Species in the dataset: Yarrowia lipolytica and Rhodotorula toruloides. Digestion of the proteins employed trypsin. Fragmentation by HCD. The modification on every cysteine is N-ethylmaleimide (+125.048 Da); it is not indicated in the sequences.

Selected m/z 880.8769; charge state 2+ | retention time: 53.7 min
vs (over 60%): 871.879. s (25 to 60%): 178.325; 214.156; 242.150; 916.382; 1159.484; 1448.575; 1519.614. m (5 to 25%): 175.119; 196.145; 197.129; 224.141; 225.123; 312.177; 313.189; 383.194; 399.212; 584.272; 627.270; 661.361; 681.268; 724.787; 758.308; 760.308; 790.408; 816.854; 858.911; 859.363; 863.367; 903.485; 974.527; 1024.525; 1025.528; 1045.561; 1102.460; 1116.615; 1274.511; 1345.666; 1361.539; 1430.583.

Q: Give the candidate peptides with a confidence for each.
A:
- QLASSDGWGTMCSHR: very strong

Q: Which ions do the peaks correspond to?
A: 175.119 y1; 214.156 a2; 224.141 b2-H2O; 225.123 b2-NH3; 242.150 b2; 312.177 y2; 313.189 b3; 383.194 b4-NH3; 399.212 y3; 584.272 b6-H2O; 627.270 y4; 681.268 y11(2+); 724.787 y12(2+); 758.308 y5; 760.308 y13(2+); 816.854 y14(2+); 859.363 y6; 871.879 precursor-H2O(2+); 916.382 y7; 1102.460 y8; 1159.484 y9; 1274.511 y10; 1361.539 y11; 1430.583 y12-H2O; 1448.575 y12; 1519.614 y13

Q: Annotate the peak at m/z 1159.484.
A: m/z 1159.484 is identified as y9, representing the last 9 residues (GWGTMCSHR), charge 1+.

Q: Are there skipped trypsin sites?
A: Zero missed sites.

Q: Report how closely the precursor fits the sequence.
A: Calculated m/z: 880.8776; error: -0.8 ppm.

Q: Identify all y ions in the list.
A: y1, y2, y3, y4, y5, y6, y7, y8, y9, y10, y11, y12, y13 and y14.